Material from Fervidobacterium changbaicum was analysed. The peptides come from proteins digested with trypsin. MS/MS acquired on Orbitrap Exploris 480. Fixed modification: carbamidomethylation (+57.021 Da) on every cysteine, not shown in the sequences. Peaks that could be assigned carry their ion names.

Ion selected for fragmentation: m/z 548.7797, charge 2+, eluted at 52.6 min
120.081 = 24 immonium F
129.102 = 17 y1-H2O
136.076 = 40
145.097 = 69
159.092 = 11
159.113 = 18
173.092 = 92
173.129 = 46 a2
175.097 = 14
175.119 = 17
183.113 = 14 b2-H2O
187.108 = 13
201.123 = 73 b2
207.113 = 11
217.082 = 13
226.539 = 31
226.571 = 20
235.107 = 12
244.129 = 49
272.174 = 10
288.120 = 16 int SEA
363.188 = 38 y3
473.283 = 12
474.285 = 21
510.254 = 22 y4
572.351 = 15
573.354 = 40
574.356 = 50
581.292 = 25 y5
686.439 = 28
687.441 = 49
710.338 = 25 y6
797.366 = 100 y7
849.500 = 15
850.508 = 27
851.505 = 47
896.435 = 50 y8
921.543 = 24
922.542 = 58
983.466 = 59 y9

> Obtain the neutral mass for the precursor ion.
1095.545 Da, from (m/z − 1.00728) × 2.

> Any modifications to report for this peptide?
No, none to report.

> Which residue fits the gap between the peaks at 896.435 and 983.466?
The two peaks differ by 87.031; this matches serine (S), residue mass 87.032.

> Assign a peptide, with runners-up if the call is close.
LSVSEAFSEK
Reliability: firm

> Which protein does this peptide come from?
Methionine--tRNA ligase (metG, A0ABX5QQR1), residues 475 to 484.

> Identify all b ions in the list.
b2.